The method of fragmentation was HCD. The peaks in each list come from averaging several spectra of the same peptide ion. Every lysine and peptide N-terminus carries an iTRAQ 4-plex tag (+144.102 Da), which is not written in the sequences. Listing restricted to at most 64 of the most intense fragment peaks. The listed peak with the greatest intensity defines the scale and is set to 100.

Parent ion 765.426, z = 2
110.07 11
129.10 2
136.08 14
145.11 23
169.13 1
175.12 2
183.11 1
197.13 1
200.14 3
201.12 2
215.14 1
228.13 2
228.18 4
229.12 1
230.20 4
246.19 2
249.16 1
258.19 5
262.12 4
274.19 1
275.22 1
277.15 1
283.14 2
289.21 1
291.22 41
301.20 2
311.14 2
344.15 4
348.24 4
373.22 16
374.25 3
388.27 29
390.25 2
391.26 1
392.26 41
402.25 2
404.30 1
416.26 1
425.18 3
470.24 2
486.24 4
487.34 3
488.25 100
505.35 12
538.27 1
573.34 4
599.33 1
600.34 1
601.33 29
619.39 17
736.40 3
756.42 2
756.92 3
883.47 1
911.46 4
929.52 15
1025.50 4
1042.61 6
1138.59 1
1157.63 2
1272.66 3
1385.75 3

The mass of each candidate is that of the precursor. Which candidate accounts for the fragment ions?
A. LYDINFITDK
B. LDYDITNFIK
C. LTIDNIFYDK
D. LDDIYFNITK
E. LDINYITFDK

Choice D, LDDIYFNITK.

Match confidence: 99%
Annotated peaks: 488.25 -> b3, 392.26 -> y2, 291.22 -> y1, 601.33 -> b4, 145.11 -> whole tag, 619.39 -> y4, 373.22 -> b2, 929.52 -> y6, 136.08 -> immonium Y, 505.35 -> y3, 1042.61 -> y7, 258.19 -> b1, 573.34 -> a4, 1025.50 -> b7, 344.15 -> internal DDI, 911.46 -> b6, 230.20 -> a1, 262.12 -> internal FN, 425.18 -> internal YFN, 756.92 -> prec-17^2, 487.34 -> y3-18, 200.14 -> internal NI-28, 1272.66 -> y9, 374.25 -> y2-18, 283.14 -> internal YF-28, 756.42 -> prec-18^2, 228.13 -> internal NI, 311.14 -> internal YF, 1157.63 -> y8, 201.12 -> internal DI-28, 470.24 -> b3-18, 277.15 -> internal IY, 1138.59 -> b8, 883.47 -> a6, 229.12 -> internal DI, 249.16 -> internal IY-28, 197.13 -> internal IT-18, 215.14 -> internal IT, 538.27 -> internal IYFN, 274.19 -> y1-17